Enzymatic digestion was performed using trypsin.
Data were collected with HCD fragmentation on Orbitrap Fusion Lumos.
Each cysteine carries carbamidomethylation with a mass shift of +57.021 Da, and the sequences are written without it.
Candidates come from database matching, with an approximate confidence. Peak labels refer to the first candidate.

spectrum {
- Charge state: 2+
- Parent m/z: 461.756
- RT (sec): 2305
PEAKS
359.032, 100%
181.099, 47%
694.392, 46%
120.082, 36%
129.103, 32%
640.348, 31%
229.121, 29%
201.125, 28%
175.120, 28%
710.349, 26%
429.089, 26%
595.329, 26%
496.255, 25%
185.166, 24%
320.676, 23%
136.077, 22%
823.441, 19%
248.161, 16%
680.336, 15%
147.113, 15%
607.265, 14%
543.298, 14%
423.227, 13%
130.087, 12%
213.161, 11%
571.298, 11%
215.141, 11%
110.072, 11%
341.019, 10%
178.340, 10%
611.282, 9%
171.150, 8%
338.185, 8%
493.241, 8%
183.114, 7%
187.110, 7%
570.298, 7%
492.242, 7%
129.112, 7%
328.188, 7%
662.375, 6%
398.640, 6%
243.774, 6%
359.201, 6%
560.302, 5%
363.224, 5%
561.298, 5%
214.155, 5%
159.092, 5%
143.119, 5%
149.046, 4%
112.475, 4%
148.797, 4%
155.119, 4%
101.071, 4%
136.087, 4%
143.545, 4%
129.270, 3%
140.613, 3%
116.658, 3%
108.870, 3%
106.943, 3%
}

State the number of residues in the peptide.
The peptide is 8 residues long.

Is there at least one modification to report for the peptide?
Yep: deamidation on Q2.

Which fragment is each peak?
175.120: y1 +R, 338.185: y2 +Y, 496.255: y4 +GT, 595.329: y5 +V, 694.392: y6 +V, 823.441: y7 +Q(+0.98), 229.121: b2 +VQ(+0.98), 328.188: b3 +V, 201.125: a2, 136.077: imm Y

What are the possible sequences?
  VQ(+0.98)VVGTYR (confidence 99%)

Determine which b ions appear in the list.
b2 and b3.